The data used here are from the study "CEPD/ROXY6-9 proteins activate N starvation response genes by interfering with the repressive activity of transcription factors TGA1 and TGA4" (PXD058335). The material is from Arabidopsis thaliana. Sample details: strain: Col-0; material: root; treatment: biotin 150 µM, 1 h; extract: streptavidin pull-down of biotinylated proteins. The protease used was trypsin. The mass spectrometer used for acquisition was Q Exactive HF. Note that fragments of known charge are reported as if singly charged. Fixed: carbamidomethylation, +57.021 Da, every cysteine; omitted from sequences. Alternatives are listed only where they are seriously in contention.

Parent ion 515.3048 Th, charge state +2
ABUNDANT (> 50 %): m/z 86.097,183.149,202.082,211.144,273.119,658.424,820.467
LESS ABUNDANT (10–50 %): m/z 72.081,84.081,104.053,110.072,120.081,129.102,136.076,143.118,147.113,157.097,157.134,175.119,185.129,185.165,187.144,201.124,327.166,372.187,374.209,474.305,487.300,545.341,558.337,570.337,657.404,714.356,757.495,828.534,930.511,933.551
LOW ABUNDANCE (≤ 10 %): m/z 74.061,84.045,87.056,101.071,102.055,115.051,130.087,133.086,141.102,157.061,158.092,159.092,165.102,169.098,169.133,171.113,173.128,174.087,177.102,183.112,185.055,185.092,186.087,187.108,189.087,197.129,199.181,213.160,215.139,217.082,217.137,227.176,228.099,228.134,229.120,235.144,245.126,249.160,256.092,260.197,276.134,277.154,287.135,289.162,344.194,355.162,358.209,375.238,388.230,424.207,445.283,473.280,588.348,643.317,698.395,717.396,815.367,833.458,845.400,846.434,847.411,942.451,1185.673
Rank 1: SNAVLAVSLR 0.99
Modifications: none
Chemical formula: C44H80N14O14
Error: -2.7 ppm
Share of listed intensity explained: 35%
Bonds covered: 7 of 9
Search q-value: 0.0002
Neutral mass: 1028.595 Da
Assigned peaks:
72.081: imm V
86.097: imm L/I
87.056: imm N
158.092: y1-NH3
174.087: a2
175.119: y1
185.055: b2-NH3
202.082: b2
245.126: a3
256.092: b3-NH3
273.119: b3
344.194: a4
355.162: b4-NH3
358.209: y3-NH3
372.187: b4
375.238: y3
474.305: y4
545.341: y5
658.424: y6
757.495: y7
828.534: y8